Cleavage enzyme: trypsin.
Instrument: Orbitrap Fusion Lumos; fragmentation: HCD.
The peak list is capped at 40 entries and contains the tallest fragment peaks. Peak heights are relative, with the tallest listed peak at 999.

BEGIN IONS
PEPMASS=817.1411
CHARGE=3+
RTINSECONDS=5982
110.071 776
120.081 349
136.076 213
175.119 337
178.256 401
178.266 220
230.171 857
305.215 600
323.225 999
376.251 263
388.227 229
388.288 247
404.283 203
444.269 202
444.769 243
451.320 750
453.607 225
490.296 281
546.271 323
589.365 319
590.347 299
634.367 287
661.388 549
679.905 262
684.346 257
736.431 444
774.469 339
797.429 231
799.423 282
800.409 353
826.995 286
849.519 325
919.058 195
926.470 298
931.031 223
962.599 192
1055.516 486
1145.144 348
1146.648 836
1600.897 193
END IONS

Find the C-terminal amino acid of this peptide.
R, that is, arginine.

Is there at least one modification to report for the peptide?
Yes, the following: a TMTpro tag on the N-terminus and a TMTpro tag on K7.

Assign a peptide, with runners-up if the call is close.
1. (+304.21)-ANVFLLK(+304.21)EELAYFQR 99%

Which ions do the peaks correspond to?
ion	m/z
cleaved tag	305.215
y8+	1055.516
b4+	736.431
imm(F)	120.081
y1+	175.119
b5+	849.519
b3+	589.365
y7+	926.470
b9++	826.995
b2+	490.296
b1+	376.251
y5+	684.346
y6+	797.429
y12++	931.031
imm(Y)	136.076
b11++	919.058
y10+	1600.897
b6+	962.599

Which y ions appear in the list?
y1, y5, y6, y7, y8, y10 and y12.

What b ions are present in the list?
b1, b2, b3, b4, b5, b6, b9 and b11.

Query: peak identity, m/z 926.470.
Peak at m/z 926.470, assigned y7+: the last 7 residues (ELAYFQR), charge 1+.